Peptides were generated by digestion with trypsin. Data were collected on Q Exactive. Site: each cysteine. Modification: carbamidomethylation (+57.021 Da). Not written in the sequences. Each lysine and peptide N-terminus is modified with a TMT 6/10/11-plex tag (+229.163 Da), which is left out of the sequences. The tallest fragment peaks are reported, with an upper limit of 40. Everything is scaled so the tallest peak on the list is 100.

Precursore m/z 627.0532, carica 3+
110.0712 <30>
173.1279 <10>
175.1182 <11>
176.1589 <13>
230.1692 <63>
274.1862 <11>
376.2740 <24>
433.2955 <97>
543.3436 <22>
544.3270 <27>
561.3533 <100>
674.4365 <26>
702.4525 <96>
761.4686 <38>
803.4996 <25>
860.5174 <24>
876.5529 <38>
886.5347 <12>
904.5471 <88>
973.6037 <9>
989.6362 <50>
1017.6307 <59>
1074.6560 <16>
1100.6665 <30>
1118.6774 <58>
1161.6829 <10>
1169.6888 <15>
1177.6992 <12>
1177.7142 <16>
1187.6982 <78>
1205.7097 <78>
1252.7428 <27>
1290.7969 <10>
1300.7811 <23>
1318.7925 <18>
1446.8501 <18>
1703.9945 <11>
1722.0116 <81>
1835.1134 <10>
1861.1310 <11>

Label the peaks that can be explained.
- 230.1692: whole tag
- 376.2740: y1
- 433.2955: y2
- 543.3436: y3-H2O
- 544.3270: y3-NH3
- 561.3533: y3
- 674.4365: y4
- 702.4525: b2
- 761.4686: y5
- 803.4996: b3
- 876.5529: a4
- 886.5347: b4-H2O
- 904.5471: b4
- 989.6362: a5
- 1017.6307: b5
- 1100.6665: b6-H2O
- 1118.6774: b6
- 1177.6992: y9
- 1177.7142: a7
- 1187.6982: b7-H2O
- 1205.7097: b7
- 1290.7969: a8
- 1300.7811: b8-H2O
- 1318.7925: b8
- 1446.8501: b9

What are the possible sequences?
KDTTITSIQGK
Estimated probability: 99%

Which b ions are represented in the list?
b2, b3, b4, b5, b6, b7, b8 and b9.

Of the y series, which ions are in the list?
y1, y2, y3, y4, y5 and y9.